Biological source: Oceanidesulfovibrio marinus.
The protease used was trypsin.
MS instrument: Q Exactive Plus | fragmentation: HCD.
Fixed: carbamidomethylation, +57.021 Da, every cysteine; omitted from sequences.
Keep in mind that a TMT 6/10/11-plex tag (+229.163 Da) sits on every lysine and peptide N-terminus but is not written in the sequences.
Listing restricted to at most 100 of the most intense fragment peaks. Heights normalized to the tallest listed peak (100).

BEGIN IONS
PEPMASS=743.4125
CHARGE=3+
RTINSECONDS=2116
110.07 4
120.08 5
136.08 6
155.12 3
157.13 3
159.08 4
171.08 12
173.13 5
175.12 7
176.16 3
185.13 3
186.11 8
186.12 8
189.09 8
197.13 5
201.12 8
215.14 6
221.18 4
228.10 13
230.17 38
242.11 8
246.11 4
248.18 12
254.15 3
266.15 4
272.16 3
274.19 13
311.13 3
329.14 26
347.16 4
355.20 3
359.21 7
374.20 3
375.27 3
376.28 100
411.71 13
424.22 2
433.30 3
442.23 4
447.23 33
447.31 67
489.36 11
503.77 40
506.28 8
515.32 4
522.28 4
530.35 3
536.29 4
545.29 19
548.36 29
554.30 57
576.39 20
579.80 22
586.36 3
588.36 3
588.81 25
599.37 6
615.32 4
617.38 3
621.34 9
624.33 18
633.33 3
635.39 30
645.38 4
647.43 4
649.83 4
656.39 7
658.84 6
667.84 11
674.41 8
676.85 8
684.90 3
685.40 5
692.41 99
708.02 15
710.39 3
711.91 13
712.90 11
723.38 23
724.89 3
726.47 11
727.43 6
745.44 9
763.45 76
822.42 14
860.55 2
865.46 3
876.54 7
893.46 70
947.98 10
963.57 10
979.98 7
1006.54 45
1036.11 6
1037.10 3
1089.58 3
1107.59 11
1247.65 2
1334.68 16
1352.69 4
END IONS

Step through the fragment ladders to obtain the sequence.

Since the precursor at m/z 743.4125 has charge 3+, its neutral mass is 2227.216 Da.

From the C-terminus, the y series, with water plus one proton (19.018) as its origin:
y1 376.28: +357.26 = K(+229.16)
y2 447.31: +71.03 = A
y3 548.36: +101.05 = T
y4 635.39: +87.03 = S
y5 692.41: +57.02 = G
y6 763.45: +71.04 = A
y7 876.54: +113.09 = L/I
y8 963.57: +87.03 = S
Final y -> MH+: 1264.65 = a stretch that the mass alone does not identify

We read the b series from the N-terminus, starting from a proton (1.007):
b2 522.28: +521.27 = tentatively E + Y, after taking off the terminal +229.16, order unknown
b3 621.34: +99.06 = V
b 822.42: +201.08 = tentatively N + S, order unknown
b 893.46: +71.04 = A
b 1006.54: +113.08 = L/I
b 1107.59: +101.05 = T
b 1352.69: +245.10 = tentatively M + N, order unknown

Given the precursor mass, the b ion at 1107.59 and the y ion at 963.57 break bonds that are 158.07 apart: tentatively A + S, or G + T, order unknown

Reading, N- to C-terminus: <gap 521.27>V<gap 201.08>ALT<gap 158.07>SLAGSTAK (unresolved stretches are given as masses). L is written for L/I.

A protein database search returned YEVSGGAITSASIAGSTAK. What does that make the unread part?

The gap of 521.27 is [TMT6plex]-YE, calculated 521.269.
The gap of 201.08 is SGG, calculated 201.075.
The gap of 158.07 is SA, calculated 158.069.
Peptide mass: 2227.210 Da (calculated).

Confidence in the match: almost certain, 99%
Explained peaks:
- y(1), 376.28
- y(5), 692.41
- y(6), 763.45
- b(7), 893.46
- y(2), 447.31
- b(8), 1006.54
- whole tag, 230.17
- y(4), 635.39
- y(3), 548.36
- b(12)-18, 1334.68
- b(6), 822.42
- SAS-18 internal, 228.10
- TS-18 internal, 171.08
- b(9), 1107.59
- y(8), 963.57
- y(6)-18, 745.44
- b(3), 621.34
- y(5)-18, 674.41
- SI internal, 201.12
- TS internal, 189.09
- y(7), 876.54
- IT internal, 215.14
- imm(Y), 136.08
- SI-28 internal, 173.13
- IT-18 internal, 197.13
- b(12), 1352.69
- SA internal, 159.08
- TSAS internal, 347.16
- b(2), 522.28
- SAS internal, 246.11
- y(3)-18, 530.35
- AI internal, 185.13
- AI-28 internal, 157.13
- a(7), 865.46
- ASI-18 internal, 254.15
- b(9)-18, 1089.58
- ASI internal, 272.16
- y(4)-18, 617.38
- b(11)-18, 1247.65